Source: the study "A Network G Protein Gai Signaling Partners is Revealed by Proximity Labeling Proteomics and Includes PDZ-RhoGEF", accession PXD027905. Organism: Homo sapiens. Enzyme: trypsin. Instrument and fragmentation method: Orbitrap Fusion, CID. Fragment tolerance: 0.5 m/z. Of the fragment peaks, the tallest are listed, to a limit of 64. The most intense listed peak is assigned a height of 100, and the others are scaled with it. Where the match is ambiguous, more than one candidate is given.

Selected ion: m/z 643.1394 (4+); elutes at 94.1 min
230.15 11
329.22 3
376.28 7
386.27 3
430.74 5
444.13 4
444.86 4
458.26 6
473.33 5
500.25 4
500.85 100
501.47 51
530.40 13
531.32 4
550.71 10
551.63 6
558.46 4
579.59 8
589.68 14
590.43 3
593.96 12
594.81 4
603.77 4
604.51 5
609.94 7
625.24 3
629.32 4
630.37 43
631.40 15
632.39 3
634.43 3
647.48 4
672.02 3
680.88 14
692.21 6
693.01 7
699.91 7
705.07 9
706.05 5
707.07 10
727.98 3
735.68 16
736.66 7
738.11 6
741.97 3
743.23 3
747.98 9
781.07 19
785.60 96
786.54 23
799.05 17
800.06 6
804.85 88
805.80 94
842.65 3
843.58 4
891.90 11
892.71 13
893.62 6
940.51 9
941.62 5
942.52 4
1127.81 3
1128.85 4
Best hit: [TMT6plex]-VEGDLK[TMT6plex]GPEADIK[TMT6plex]GPK[TMT6plex] (confident, 99%)
Elemental formula: C104[13C]16H201N23[15N]4O33
Mass error: -0.5 ppm
Bonds covered: 11 of 15
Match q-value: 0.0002
Taxon: Homo sapiens
Measured neutral mass: 2568.528 Da
Order not fixed by the main ion series: G3-D4, L5-K6, P8-E9, I12-K13
Assigned peaks:
329.22	b1
376.28	y1
458.26	b2
473.33	y2
500.85	y5^2
530.40	y3
531.32	y3+i
550.71	b6^2
579.59	b7^2
593.96	y7^2
630.37	b4
631.40	b4+i
680.88	b13^3
705.07	y14^3
707.07	y9^2
727.98	b10^2
735.68	y10^2
747.98	y15^3
785.60	b11^2